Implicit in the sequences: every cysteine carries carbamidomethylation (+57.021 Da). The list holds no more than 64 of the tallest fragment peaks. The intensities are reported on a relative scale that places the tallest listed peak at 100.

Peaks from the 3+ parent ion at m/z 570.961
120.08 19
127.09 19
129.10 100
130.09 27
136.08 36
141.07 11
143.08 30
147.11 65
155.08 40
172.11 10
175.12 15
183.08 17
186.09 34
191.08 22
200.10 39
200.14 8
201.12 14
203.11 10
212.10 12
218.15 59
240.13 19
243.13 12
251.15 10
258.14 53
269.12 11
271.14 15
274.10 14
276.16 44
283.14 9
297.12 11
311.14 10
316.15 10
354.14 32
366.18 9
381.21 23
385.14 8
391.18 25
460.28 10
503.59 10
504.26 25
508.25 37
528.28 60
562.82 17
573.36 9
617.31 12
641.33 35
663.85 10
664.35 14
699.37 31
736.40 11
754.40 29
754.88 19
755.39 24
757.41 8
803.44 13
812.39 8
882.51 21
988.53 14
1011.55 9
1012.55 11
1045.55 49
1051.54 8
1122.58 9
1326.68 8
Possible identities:
1. (carb)-AAQASDLEKIHLDEK | 99%
Molecular formula: C72H119N21O27
Monoisotopic mass: 1709.8584 Da
Backbone bonds with an ion: 11 of 14
Source protein: Transaldolase (TALDO1, P37837)
Species: Homo sapiens
Precursor neutral mass: 1709.861 Da
Residues the ladder does not order: A1-A2, S5-D6, K9-I10
Peak assignments:
147.11	y1
276.16	y2
391.18	y3
504.26	y4
641.33	y5
882.51	y7
1011.55	y8
562.82	y9(2+)
1326.68	y11
663.85	y11(2+)
699.37	y12(2+)
186.09	b2
129.10	y1-H2O
130.09	y1-NH3
258.14	y2-H2O
736.40	y6-H2O
754.88	y13-NH3(2+)
297.12	b3-NH3
271.14	int AQA
274.10	int ASD
316.15	int SDL
366.18	int HLD
664.35	y11(2+) iso1
755.39	y13-NH3(2+) iso1
1012.55	y8 iso1

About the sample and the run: The material is from Homo sapiens. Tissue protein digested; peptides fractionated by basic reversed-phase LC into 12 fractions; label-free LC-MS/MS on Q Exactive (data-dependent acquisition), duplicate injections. Protease: trypsin. Fragmentation | HCD.